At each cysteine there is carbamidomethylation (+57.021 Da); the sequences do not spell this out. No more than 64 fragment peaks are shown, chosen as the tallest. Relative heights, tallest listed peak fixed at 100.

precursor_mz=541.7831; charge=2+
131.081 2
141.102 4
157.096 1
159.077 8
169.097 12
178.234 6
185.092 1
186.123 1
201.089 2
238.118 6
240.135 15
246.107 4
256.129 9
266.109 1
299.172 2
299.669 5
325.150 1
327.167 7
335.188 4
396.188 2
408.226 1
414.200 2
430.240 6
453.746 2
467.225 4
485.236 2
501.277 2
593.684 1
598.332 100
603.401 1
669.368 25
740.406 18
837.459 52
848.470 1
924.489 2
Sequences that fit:
#1 SASPAAPAPASR, confident
Chemical formula: C45H75N15O16
Calculated monoisotopic mass: 1081.5516 Da
Matched intensity: 95%
Bonds covered: 7 of 11
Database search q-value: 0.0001
Protein match: Coronin (LOC113494470, A0A7E5VK19)
Protein positions: 489-500
Species: Trichoplusia ni
Neutral mass: 1081.552 Da
Residues the ladder does not order: S1-A2, P9-R12
Peak assignments:
mz,ion
598.332,y6
837.459,y9
669.368,y7
740.406,y8
240.135,int PAA
169.097,int PA
256.129,int ASP
159.077,b2
327.167,int ASPA
238.118,int ASP-H2O
430.240,y4
299.669,y6^2
467.225,b6-H2O
335.188,y7^2
141.102,int PA-CO
246.107,b3
131.081,a2
485.236,b6
924.489,y10
501.277,y5
396.188,b5-H2O
414.200,b5
453.746,y10-H2O^2
185.092,int SP
408.226,int PAAPA
325.150,b4-H2O
157.096,int SP-CO

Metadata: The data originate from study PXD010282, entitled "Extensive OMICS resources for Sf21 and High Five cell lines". The study covers Spodoptera frugiperda and Trichoplusia ni. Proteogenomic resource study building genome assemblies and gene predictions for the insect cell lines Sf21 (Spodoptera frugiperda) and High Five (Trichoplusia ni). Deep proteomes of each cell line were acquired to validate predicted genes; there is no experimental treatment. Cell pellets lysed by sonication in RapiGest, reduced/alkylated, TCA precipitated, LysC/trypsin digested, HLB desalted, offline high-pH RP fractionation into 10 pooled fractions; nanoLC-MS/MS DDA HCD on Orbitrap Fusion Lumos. Recorded for this sample: strain: High Five; material: cells; extract: tryptic peptides, high pH reversed-phase prefractionated; method: MaxQuant Andromeda peak list, HCD FTMS. The proteins underwent trypsin digestion. Fragments with a clear isotope pattern were recalculated as singly charged ions.